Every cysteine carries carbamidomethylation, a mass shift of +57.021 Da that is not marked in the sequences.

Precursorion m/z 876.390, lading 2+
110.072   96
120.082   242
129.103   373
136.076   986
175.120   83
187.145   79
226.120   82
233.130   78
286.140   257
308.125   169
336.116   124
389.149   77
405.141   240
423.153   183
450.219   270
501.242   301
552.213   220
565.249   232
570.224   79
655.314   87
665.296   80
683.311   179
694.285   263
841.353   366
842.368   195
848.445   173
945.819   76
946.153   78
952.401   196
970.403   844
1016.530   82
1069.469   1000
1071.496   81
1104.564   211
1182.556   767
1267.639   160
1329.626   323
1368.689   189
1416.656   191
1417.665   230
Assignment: N[+0.9840]GYSFLVEFEDSTDK (firm)
Mods: deamidation on N1
Monoisotopic mass: 1750.7574 Da
Matched intensity: 77%
Backbone bonds with an ion: 9 of 14
Stretches of unproven order: N1-Y3, S12-K15
Fragment assignments:
110.072   96 (none)
120.082   242 (imm F)
129.103   373 (y1-H2O)
136.076   986 (imm Y)
175.120   83 (none)
187.145   79 (none)
226.120   82 (none)
233.130   78 (none)
286.140   257 (none)
308.125   169 (a3)
336.116   124 (b3)
389.149   77 (none)
405.141   240 (b4-H2O)
423.153   183 (b4)
450.219   270 (y4)
501.242   301 (none)
552.213   220 (b5-H2O)
565.249   232 (y5)
570.224   79 (b5)
655.314   87 (a6)
665.296   80 (b6-H2O)
683.311   179 (b6)
694.285   263 (y6)
841.353   366 (y7)
842.368   195 (none)
848.445   173 (none)
945.819   76 (none)
946.153   78 (none)
952.401   196 (y8-H2O)
970.403   844 (y8)
1016.530   82 (none)
1069.469   1000 (y9)
1071.496   81 (none)
1104.564   211 (none)
1182.556   767 (y10)
1267.639   160 (none)
1329.626   323 (y11)
1368.689   189 (none)
1416.656   191 (y12)
1417.665   230 (y12 M+1)

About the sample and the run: The sample comes from Homo sapiens. How were the ions fragmented? By HCD.